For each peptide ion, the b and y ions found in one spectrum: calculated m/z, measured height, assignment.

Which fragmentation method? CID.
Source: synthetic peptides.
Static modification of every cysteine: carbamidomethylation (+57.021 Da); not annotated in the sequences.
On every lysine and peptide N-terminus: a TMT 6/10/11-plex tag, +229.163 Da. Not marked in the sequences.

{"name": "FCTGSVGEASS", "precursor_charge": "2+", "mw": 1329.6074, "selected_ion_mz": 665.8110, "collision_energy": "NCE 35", "peak_mz": [264.1190,377.2386,450.1831,537.2693,549.2515,636.2835,638.3170,693.3050,695.3384,782.3704,794.3527,881.4388,938.4603,954.3833,1067.5029,1138.5400], "intensity": [10,10,26,16,19,13,42,6,23,32,6,100,13,3,68,48], "label": ["y3","b1","y5","b2","y6","y7","b3","y8","b4","b5","y9","b6","b7","y10","b8","b9"]}

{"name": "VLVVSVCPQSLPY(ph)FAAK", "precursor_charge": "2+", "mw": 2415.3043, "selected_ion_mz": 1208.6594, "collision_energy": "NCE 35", "peak_mz": [376.2757,442.3227,447.3128,518.3500,541.3911,640.4595,665.4184,715.8677,727.4915,826.5599,908.4481,986.5906,988.0017,1005.5008,1118.5848,1211.7019,1298.7340,1333.6754,1411.8180,1430.7283,1590.7589,1689.8273,1751.9005,1776.8594,1875.9277,1898.9689,1970.0060,1974.9961], "intensity": [6,21,5,6,38,41,6,1,25,19,6,67,27,100,18,2,13,8,26,59,18,8,1,27,11,2,3,4], "label": ["y1","b2","y2","y3","b3","b4","y4","y10^2+","b5","b6","y5","b7","y15^2+","y6","y7","b9","b10","y9","b11","y10","y11","y12","b13","y13","y14","b14","b15","y15"]}

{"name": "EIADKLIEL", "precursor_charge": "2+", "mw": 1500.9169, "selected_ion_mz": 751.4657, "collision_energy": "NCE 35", "peak_mz": [359.2128,472.2969,487.3126,508.3130,515.8209,543.3340,564.8551,572.3630,621.3971,658.3609,685.9184,844.5705,959.5975,1015.6188,1030.6345,1128.7029,1143.7186], "intensity": [11,12,1,20,2,6,60,6,79,48,100,35,5,3,11,2,9], "label": ["b1","b2","y4","b5^2+","y7^2+","b3","b6^2+","y8^2+","b7^2+","b4","b8^2+","y5","y6","b5","y7","b6","y8"]}

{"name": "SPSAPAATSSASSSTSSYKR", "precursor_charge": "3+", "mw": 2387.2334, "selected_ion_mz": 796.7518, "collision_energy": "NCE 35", "peak_mz": [317.2022,391.7397,435.2558,485.7796,501.2870,529.2956,532.3768,572.3242,616.3276,651.8462,669.3769,695.4402,738.8782,740.4140,782.4722,789.4020,811.4511,824.9206,860.4391,869.5042,908.9656,912.4988,944.4841,970.5519,988.0001,999.5308,1036.5265,1057.5840,1086.5629,1107.5681,1144.6160,1157.6000,1231.6479,1302.6851,1331.6641,1389.7172,1418.6960,1476.7491,1577.7969,1816.9238], "intensity": [14,2,3,5,7,8,3,25,7,4,5,12,12,12,18,7,11,6,4,5,66,5,9,7,8,3,100,5,3,25,7,3,9,3,1,4,2,4,2,2], "label": ["b1","y4^2+","y5^2+","y6^2+","b3","y7^2+","y2","b4","y9^2+","y10^2+","b5","y3","y12^2+","b6","y4","y13^2+","b7","y14^2+","y15^2+","y5","y16^2+","b8","y17^2+","y6","y18^2+","b9","y19^2+","y7","b10","b19^2+","y8","b11","y9","y10","b13","y11","b14","y12","y13","y16"]}

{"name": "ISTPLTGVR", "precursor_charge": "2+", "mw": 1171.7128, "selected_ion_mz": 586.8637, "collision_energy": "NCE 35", "peak_mz": [175.1190,273.1739,274.1874,331.2088,343.2543,415.7402,430.2863,432.2565,531.3340,545.3406,642.3933,741.4708,743.4410,830.4730,842.5185,899.5400,998.6083], "intensity": [14,2,10,3,35,10,17,6,31,1,30,28,15,100,20,40,39], "label": ["y1","y5^2+","y2","y3","b1","y8^2+","b2","y4","b3","y5","y6","b5","y7","y8","b6","b7","b8"]}

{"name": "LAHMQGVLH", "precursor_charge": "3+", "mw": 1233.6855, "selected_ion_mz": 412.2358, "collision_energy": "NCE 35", "peak_mz": [156.0768,269.1608,276.1788,277.1583,341.6990,342.6785,343.2543,368.2292,405.7283,414.2914,425.2507,434.2390,483.7733,540.3153,551.3503,553.3093,682.3908,684.3497], "intensity": [47,10,59,3,18,23,27,2,8,18,31,65,100,50,74,14,9,17], "label": ["y1","y2","b3^2+","y5^2+","b4^2+","y6^2+","b1","y3","b5^2+","b2","y4","b6^2+","b7^2+","b8^2+","b3","y5","b4","y6"]}

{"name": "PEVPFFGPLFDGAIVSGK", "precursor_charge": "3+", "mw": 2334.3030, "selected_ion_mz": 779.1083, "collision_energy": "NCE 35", "peak_mz": [376.2757,433.2972,456.2656,520.3292,555.3340,618.3635,619.3976,652.3867,666.8899,695.4006,732.4817,768.9348,799.4551,803.5188,860.5403,890.9954,940.5296,946.5236,975.5672,1003.5450,1213.6819,1360.7502,1603.8358], "intensity": [21,100,3,53,19,4,47,1,4,3,13,1,9,16,29,1,1,7,3,4,4,3,1], "label": ["y1","y2","b2","y3","b3","y10^2+","y4","b4","y11^2+","y12^2+","y5","y13^2+","b5","y6","y7","y15^2+","y16^2+","b6","y8","b7","b9","b10","b13"]}

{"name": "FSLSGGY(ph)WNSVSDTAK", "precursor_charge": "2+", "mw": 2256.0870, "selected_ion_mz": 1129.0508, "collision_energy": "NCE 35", "peak_mz": [376.2757,377.2386,447.3128,464.2707,525.7851,548.3605,577.3547,618.8247,663.3875,664.3867,721.4082,740.3395,750.4195,768.8503,778.4297,797.3610,840.8770,849.4879,897.4191,936.5200,940.9351,1021.4594,1050.5629,1207.5387,1236.6422,1321.5815,1408.6136,1479.6719,1507.6820,1536.6934,1593.7147,1594.7140,1680.7468,1709.7410,1793.8308,1810.7887,1880.8629,1881.8258], "intensity": [100,16,37,24,1,73,17,12,15,22,11,3,37,3,12,7,6,15,2,30,12,58,62,13,18,16,4,3,17,8,18,13,26,41,18,7,12,24], "label": ["y1","b1","y2","b2","y8^2+","y3","b3","y9^2+","y4","b4","b5","y10^2+","y5","y11^2+","b6","y12^2+","y13^2+","y6","y14^2+","y7","y15^2+","b7","y8","b8","y9","b9","b10","y10","b11","y11","y12","b12","y13","b13","y14","b14","y15","b15"]}

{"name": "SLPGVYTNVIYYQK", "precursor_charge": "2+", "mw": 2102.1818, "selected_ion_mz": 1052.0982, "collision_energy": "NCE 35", "peak_mz": [317.2022,376.2757,430.2863,504.3343,527.3391,584.3605,667.3976,683.4290,830.4610,837.4587,846.4922,894.0007,943.5450,947.5400,1042.6134,1061.5829,1156.6564,1160.6512,1257.7041,1273.7354,1420.7673,1436.7987,1519.8358,1576.8573,1599.8621,1673.9100,1727.9205,1786.9941], "intensity": [19,17,55,18,2,20,42,37,77,13,24,10,55,11,11,17,20,34,33,32,53,19,6,7,8,100,7,7], "label": ["b1","y1","b2","y2","b3","b4","y3","b5","y4","y12^2+","b6","y13^2+","y5","b7","y6","b8","y7","b9","y8","b10","y9","b11","y10","y11","b12","y12","b13","y13"]}

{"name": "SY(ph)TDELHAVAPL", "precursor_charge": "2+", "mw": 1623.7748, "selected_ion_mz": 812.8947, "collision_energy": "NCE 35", "peak_mz": [300.1918,560.2319,578.2497,607.3562,613.7682,654.7972,663.3024,698.8210,720.4403,747.3474,776.3065,905.3491,1018.4332,1155.4921,1325.5977,1396.6348], "intensity": [1,1,9,1,16,2,46,100,2,4,5,2,3,2,4,3], "label": ["y3","b2","b7^2+","y6","b8^2+","y11^2+","b9^2+","b10^2+","y7","b11^2+","b4","b5","b6","b7","b9","b10"]}

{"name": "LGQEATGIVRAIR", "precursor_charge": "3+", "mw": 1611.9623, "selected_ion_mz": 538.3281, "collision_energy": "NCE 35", "peak_mz": [175.1190,288.2030,307.7085,343.2543,359.2401,364.2505,392.7612,400.2757,443.2851,478.8036,515.3412,528.3343,607.3542,614.4097,627.8720,635.8649,657.3769,663.3906,719.9326,728.4140,784.5152,829.4617,885.5629,886.4832,999.5672], "intensity": [16,2,1,11,9,1,5,5,3,73,2,17,4,4,10,23,45,38,81,100,2,4,1,8,3], "label": ["y1","y2","y5^2+","b1","y3","y6^2+","y7^2+","b2","y8^2+","y9^2+","y4","b3","y11^2+","y5","b10^2+","y12^2+","b4","b11^2+","b12^2+","b5","y7","b6","y8","b7","b8"]}